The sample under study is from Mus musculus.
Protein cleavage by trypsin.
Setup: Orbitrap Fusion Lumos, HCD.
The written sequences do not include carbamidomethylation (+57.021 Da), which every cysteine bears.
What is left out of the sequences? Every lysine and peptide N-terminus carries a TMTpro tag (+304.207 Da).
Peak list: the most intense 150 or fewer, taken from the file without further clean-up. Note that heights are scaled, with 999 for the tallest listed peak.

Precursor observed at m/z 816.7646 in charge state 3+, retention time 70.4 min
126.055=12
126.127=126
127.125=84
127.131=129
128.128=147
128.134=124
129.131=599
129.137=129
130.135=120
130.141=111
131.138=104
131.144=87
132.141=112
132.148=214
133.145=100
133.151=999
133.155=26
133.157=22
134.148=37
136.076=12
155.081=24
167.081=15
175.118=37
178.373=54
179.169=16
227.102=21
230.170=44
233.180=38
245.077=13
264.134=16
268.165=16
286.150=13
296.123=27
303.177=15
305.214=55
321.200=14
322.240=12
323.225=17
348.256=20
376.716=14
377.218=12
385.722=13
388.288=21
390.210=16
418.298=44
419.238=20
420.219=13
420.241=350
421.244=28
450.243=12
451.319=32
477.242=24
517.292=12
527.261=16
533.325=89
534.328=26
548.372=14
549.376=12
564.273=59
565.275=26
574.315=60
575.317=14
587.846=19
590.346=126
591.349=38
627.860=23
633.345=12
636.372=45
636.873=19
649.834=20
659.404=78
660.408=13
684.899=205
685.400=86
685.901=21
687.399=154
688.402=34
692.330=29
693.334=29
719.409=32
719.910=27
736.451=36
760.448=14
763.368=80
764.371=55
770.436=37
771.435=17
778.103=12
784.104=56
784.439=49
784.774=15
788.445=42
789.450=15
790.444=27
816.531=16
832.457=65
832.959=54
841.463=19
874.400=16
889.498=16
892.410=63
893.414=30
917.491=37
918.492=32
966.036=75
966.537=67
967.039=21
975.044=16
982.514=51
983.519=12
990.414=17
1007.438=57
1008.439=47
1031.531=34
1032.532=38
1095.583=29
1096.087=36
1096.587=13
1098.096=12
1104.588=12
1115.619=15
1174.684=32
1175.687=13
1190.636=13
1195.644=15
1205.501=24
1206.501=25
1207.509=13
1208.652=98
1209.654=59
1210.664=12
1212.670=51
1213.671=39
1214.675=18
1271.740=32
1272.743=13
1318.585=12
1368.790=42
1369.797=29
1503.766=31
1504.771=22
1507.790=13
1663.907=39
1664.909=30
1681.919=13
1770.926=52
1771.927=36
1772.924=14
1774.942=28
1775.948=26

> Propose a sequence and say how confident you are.
DPGLPES[Phospho]PPPGQRPSTK
Confidence in the match: very high

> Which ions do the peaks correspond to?
133.151 [reporter ion] | 129.131 [reporter ion] | 420.241 [b1] | 132.148 [reporter ion] | 684.899 [y10++] | 687.399 [b4] | 128.128 [reporter ion] | 127.131 [reporter ion] | 129.137 [reporter ion] | 126.127 [reporter ion] | 128.134 [reporter ion] | 130.135 [reporter ion] | 132.141 [reporter ion] | 130.141 [reporter ion] | 131.138 [reporter ion] | 133.145 [reporter ion] | 131.144 [reporter ion] | 685.400 [y10++ iso1] | 127.125 [reporter ion] | 659.404 [a4] | 966.036 [y16-H3PO4++] | 966.537 [y16-H3PO4++ iso1] | 832.457 [y13-H3PO4++] | 574.315 [b3] | 784.104 [p-H3PO4+++] | 305.214 [whole tag] | 832.959 [y13-H3PO4++ iso1] | 982.514 [b7-H3PO4] | 784.439 [p-H3PO4+++ iso1] | 636.372 [y9++] | 1368.790 [y10] | 1663.907 [y13-H3PO4] | 134.148 [reporter ion] | 736.451 [y4] | 688.402 [b4 iso1] | 1174.684 [y8] | 719.409 [y11-H3PO4++] | 1271.740 [y9] | 451.319 [y1] | 1664.909 [y13-H3PO4 iso1] | 1369.797 [y10 iso1] | 421.244 [b1 iso1] | 719.910 [y11-H3PO4++ iso1] | 133.155 [reporter ion] | 477.242 [int(PPPGQ)] | 627.860 [y9-NH3++] | 133.157 [reporter ion] | 967.039 [y16-H3PO4++ iso2] | 685.901 [y10++ iso2] | 587.846 [y8++] | 636.873 [y9++ iso1] | 268.165 [int(PGL)] | 784.774 [p-H3PO4+++ iso2] | 575.317 [b3 iso1] | 1272.743 [y9 iso1] | 660.408 [a4 iso1] | 1175.687 [y8 iso1] | 633.345 [int(PPPGQR)] | 517.292 [b2] | 983.519 [b7-H3PO4 iso1]

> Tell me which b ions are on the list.
b1, b2, b3 and b4.

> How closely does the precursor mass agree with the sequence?
Error in ppm: +0.5 (calculated m/z 816.7642).